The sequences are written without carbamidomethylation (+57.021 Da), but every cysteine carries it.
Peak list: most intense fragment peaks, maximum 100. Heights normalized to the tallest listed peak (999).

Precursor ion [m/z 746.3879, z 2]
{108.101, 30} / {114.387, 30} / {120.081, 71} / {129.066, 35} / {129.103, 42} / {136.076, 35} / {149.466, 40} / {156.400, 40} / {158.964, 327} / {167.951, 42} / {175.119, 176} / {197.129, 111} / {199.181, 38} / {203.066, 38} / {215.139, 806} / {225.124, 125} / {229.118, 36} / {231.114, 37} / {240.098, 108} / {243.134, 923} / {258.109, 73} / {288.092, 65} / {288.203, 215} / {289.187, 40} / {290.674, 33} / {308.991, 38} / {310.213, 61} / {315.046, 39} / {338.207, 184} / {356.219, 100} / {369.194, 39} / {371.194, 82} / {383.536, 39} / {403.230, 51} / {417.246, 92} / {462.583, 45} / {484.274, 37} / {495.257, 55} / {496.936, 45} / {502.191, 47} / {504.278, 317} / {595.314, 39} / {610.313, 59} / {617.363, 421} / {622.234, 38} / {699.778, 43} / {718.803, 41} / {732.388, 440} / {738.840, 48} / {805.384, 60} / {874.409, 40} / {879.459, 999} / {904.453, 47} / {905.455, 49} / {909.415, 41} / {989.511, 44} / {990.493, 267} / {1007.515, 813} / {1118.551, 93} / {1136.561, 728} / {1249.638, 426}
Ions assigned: {"y1 +R": 175.119, "y2 +I": 288.203, "y3 +E": 417.246, "y4 +S": 504.278, "y5 +L": 617.363, "y6 +D": 732.388, "y7 +F": 879.459, "y8 +Q": 1007.515, "y9 +E": 1136.561, "y10 +L": 1249.638, "b2 +EL": 243.134, "b3 +L": 356.219, "y8-H2O": 989.511, "y8-NH3": 990.493, "y8-H2O++": 495.257, "y9-H2O": 1118.551, "b2-H2O": 225.124, "b3-H2O": 338.207, "b5-H2O": 595.314, "a2": 215.139, "internal DL": 229.118, "internal EQ-H2O": 240.098, "internal EQ": 258.109, "internal LEQ": 371.194, "internal LLEQ": 484.274, "Imm-F": 120.081}
Best hit: ELLEQFDLSEIR, 99%
Modifications: none
Elemental formula: C66H106N16O23
Monoisotopic mass: 1490.7617 Da
Bond coverage: 10 of 11
Protein match: ABC efflux transporter, ATP-binding protein (NVIE_024690, A0A060HML5)
Location: 122-133
Observed mass: 1490.761 Da
Order not shown by the fragments: E1-L2

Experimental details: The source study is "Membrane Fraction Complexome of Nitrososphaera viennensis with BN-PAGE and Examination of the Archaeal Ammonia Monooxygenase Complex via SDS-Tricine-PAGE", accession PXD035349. Taxonomy: Nitrososphaera viennensis EN76. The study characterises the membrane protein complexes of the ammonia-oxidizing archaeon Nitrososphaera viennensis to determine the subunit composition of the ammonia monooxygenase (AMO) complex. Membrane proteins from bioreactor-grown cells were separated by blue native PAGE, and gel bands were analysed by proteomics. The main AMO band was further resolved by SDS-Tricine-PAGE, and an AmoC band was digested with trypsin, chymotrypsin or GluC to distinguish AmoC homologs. Sample details: strain: EN76; material: membrane fraction; medium: freshwater medium with ammonium chloride and pyruvate; setting: continuous bioreactor culture; extract: n-dodecyl-beta-D-maltoside solubilised membrane proteins, gel bands. Digest: trypsin. The spectra were recorded on Q Exactive HF. Processing: isotope clusters collapsed and converted to charge 1; other peaks left as measured.